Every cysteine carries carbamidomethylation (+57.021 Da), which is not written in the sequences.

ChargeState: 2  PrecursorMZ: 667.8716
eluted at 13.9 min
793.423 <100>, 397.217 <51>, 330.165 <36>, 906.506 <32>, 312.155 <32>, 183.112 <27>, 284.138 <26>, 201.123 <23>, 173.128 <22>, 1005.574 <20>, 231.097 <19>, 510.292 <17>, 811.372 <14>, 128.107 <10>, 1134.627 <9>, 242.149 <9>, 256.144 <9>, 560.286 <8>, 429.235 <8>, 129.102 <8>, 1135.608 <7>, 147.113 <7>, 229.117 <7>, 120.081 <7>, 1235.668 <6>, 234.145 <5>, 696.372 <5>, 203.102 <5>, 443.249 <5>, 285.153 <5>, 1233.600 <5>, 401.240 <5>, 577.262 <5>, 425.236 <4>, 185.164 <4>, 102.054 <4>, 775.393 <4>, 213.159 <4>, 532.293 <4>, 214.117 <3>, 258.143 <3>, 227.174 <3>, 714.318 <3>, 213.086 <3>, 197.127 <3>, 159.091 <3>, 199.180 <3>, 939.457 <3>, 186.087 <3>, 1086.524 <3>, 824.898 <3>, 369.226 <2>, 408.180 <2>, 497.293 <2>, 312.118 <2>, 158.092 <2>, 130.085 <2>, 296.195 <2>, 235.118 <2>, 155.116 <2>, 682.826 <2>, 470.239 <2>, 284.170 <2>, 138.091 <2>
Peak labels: {"y6": 793.423, "y6 2+": 397.217, "b3": 330.165, "y7": 906.506, "b3-H2O": 312.155, "b2-H2O": 183.112, "int. PW": 284.138, "b2": 201.123, "a2": 173.128, "y8": 1005.574, "int. TE": 231.097, "y4": 510.292, "y9": 1134.627, "int. PW-CO": 256.144, "int. PWIY": 560.286, "b4": 429.235, "y1-H2O": 129.102, "y1": 147.113, "int. EV": 229.117, "y10": 1235.668, "y2": 234.145, "y5": 696.372, "int. TE-CO": 203.102, "int. TEVL": 443.249, "a4": 401.240, "int. VL-CO": 185.164, "immonium E": 102.054, "int. VL": 213.159, "int. TE-H2O": 213.086, "immonium W": 159.091, "y1-NH3": 130.085}
Best candidate: VTEVLPWIYSK, probability 0.99
Bonds covered: 9 of 10 | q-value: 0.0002 | Stretches of unproven order: I8-Y9

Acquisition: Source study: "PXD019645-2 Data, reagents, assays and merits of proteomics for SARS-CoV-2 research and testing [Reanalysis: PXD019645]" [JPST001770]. For digestion, trypsin was used. Note that the instrument was Orbitrap Fusion Lumos.